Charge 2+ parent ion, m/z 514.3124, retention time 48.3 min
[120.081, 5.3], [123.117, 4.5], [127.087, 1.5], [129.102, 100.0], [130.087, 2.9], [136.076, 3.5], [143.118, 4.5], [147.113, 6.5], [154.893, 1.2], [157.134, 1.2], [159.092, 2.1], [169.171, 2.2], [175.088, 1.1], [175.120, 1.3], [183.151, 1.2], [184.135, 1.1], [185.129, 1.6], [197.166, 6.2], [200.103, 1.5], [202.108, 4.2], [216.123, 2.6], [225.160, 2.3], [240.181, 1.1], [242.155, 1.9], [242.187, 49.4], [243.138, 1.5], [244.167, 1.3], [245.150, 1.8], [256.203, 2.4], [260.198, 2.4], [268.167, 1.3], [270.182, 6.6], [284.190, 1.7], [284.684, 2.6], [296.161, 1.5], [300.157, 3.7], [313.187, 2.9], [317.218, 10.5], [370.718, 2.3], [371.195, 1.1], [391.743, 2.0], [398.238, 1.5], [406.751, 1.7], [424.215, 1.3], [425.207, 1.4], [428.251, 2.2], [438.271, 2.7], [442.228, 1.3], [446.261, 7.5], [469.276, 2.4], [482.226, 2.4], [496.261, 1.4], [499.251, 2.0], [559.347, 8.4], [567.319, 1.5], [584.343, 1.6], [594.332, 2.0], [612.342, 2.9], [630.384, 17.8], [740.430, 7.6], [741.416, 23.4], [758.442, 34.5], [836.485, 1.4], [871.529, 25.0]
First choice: [Carbamidomethyl]-VLQALEGLK
Chance of being right: 85%
Modified residues: carbamidomethylation on the N-terminus; Intensity explained: 79%; Bonds covered: 8 of 8; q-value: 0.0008; Order not shown by the fragments: none
Marked peaks: 129.102 -> a1; 130.087 -> y1-NH3; 147.113 -> y1; 157.134 -> int(AL-CO); 185.129 -> int(AL); 200.103 -> int(QA); 242.187 -> a2; 260.198 -> y2; 270.182 -> b2; 300.157 -> int(LEG); 313.187 -> int(LQA); 317.218 -> y3; 370.718 -> y7-H2O++; 371.195 -> int(ALEG); 398.238 -> b3; 428.251 -> y4-H2O; 442.228 -> int(QALE); 446.261 -> y4; 469.276 -> b4; 559.347 -> y5; 630.384 -> y6; 740.430 -> y7-H2O; 741.416 -> y7-NH3; 758.442 -> y7; 871.529 -> y8

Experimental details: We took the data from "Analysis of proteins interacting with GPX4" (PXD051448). The material is from Homo sapiens. The sample: strain: A375; material: cell lysate; genotype: overexpression of Flag-GPX4; extract: anti-Flag immunoprecipitation. Digestion of the proteins employed trypsin. Acquired on LTQ Orbitrap with HCD.